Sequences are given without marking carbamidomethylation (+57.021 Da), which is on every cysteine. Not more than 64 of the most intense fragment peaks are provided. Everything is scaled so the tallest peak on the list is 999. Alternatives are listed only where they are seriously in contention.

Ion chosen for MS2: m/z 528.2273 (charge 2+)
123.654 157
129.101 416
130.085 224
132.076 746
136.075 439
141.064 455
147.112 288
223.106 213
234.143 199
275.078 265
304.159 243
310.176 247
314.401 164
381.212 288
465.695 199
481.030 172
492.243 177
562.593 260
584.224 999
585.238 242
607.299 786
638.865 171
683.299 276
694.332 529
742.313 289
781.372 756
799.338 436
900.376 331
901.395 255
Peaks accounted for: 147.11 (y1+ +K) | 234.14 (y2+ +S) | 381.21 (y3+ +F) | 607.30 (y5+ +PE) | 304.16 (y5++) | 694.33 (y6+ +S) | 781.37 (y7+ +S) | 275.08 (b2+ +NC) | 129.10 (y1-H2O+) | 130.09 (y1-NH3+) | 492.24 (y4-H2O+)
Interpretation: NCSSPEFSK
ID confidence: 99%
Protein match: Copine-1 (CPNE1, Q99829) | Residues: 52-60

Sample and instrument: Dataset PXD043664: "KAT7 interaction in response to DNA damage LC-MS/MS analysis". Origin (species): Homo sapiens. The study asks which proteins bind the acetyltransferase KAT7 when cells face DNA damage. HCT116 cells were left untreated or treated with etoposide, and KAT7 with its partners was immunoprecipitated with a KAT7-specific antibody and analysed by LC-MS/MS. Experimental condition: strain: HCT116; material: cells, KAT7 immunoprecipitate; extract: anti-KAT7 immunoprecipitation. Proteolytic enzyme: trypsin. MS instrument: Orbitrap Exploris 480 | fragmentation: HCD.